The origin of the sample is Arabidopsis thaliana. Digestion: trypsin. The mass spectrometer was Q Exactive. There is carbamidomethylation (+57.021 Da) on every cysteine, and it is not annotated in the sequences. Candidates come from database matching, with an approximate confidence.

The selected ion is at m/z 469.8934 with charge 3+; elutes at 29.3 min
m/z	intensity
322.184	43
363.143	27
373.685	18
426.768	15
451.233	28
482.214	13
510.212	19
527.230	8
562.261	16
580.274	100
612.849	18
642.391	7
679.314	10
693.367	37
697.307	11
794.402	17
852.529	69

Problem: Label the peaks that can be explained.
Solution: y2 +FR = 322.184, y3 +E = 451.233, y4 +E = 580.274, y5 +I = 693.367, y6 +T = 794.402, b4 = 527.230, y4-18 = 562.261, b3-17 = 363.143, b4-17 = 510.212, b6-18 = 697.307

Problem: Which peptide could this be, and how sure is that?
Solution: QHNFSTIEEFR (confidence 99%)

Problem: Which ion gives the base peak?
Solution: That peak, m/z 580.274, is y4: the last 4 residues (EEFR), charge 1+.

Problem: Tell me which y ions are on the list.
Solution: y2, y3, y4, y5 and y6.

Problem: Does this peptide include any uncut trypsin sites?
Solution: There are none.